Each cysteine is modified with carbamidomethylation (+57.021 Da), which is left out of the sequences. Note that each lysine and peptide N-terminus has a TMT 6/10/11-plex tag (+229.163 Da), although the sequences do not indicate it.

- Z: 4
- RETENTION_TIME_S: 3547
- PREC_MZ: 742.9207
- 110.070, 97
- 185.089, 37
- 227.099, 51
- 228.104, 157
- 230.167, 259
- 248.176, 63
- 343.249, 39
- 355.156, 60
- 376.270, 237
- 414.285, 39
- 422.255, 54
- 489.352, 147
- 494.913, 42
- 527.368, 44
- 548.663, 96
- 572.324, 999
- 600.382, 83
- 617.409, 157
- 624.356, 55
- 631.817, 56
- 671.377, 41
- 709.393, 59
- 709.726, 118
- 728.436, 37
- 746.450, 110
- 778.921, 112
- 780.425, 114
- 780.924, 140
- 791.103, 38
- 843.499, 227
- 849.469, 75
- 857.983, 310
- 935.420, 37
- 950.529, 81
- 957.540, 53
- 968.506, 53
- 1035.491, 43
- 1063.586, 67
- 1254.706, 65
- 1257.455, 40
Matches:
- LAISREANSKADPSLNPEQLK (99%)
Molecular formula: C121[13C]12H225N32[15N]3O40
Theoretical neutral mass: 2967.6962 Da
Precursor error: -14.3 ppm
Share of listed intensity explained: 73%
Bond coverage: 10 of 20
Source protein: Protein kinase C and casein kinase substrate in neurons protein 2 (Pacsin2, Q9WVE8)
Position in protein: 168-188
Species: Mus musculus
Observed mass: 2967.654 Da
Order not shown by the fragments: S4-D12, P13-L15
Ions assigned:
int. PS	185.089
int. PE	227.099
whole tag	230.167
b1	343.249
int. PEQ	355.156
y1	376.270
b2	414.285
y5 2+	422.255
y2	489.352
b3	527.368
b12 3+	572.324
y3-NH3	600.382
y3	617.409
b15 3+	671.377
b16 3+	709.393
b16 3+ isotope	709.726
y4-H2O	728.436
y4	746.450
y5	843.499
b12-NH3 2+	849.469
b12 2+	857.983
y6	957.540
b16 2+	1063.586
y9	1254.706

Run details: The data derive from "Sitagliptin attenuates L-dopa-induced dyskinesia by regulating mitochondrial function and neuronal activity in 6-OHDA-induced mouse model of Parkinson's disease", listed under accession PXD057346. Biological source: Mus musculus. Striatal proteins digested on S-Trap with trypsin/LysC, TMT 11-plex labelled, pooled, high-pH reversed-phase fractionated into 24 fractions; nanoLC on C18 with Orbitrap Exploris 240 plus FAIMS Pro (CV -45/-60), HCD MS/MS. For digestion, trypsin was used. Spectra were acquired by HCD fragmentation; the instrument was Orbitrap Exploris 240.